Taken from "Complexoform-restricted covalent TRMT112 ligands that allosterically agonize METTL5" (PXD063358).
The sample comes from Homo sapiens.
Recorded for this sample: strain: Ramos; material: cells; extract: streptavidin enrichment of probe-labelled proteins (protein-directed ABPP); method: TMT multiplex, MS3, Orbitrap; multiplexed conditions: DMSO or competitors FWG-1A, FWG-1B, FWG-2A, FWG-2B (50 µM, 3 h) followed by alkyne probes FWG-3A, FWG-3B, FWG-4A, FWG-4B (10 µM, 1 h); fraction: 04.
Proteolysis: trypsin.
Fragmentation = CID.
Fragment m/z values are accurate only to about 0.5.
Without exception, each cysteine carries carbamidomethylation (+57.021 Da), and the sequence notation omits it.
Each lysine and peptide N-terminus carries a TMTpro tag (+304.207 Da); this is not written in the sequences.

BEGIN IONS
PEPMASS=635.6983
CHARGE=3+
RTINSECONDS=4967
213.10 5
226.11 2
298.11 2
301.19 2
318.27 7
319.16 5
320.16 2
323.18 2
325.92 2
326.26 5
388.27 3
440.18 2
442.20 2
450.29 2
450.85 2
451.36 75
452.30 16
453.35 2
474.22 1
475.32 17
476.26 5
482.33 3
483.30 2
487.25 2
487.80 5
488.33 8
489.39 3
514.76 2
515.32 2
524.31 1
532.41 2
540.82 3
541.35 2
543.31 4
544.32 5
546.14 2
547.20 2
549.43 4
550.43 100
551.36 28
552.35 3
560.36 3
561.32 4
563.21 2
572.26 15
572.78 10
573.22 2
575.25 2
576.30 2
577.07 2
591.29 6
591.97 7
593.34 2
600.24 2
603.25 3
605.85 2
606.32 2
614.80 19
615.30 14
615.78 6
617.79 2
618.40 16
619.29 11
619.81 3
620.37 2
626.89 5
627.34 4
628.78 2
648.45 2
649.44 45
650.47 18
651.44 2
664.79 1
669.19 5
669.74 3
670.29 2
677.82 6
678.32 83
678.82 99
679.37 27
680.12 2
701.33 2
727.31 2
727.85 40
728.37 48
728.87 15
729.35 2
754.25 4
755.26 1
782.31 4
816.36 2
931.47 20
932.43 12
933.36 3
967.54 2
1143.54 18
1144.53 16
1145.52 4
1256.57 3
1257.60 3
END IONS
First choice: GLPEDDPDIVVK [high]
PTMs: only the fixed ones
Mass error: -1.1 ppm
Intensity explained: 56%
Cleavages seen: 7 of 11
Species: Homo sapiens
Residues whose order the peaks leave open: G1-L2, P3-D5, P7-D8
Annotation:
- y1, 451.36
- y2, 550.43
- y3, 649.44
- y6^2+, 487.80
- b2, 475.32
- b5, 816.36
- b6, 931.47
- b8, 1143.54
- b8^2+, 572.78
- b9, 1256.57
- b10^2+, 678.82
- b11^2+, 728.37
- y2-18, 532.41
- b9-18^2+, 619.81
- a3, 544.32
- y1 isotope, 452.30
- b2 isotope, 476.26
- y2 isotope, 551.36
- y3 isotope, 650.47
- b6 isotope, 932.43
- b8 isotope, 1144.53
- b9 isotope, 1257.60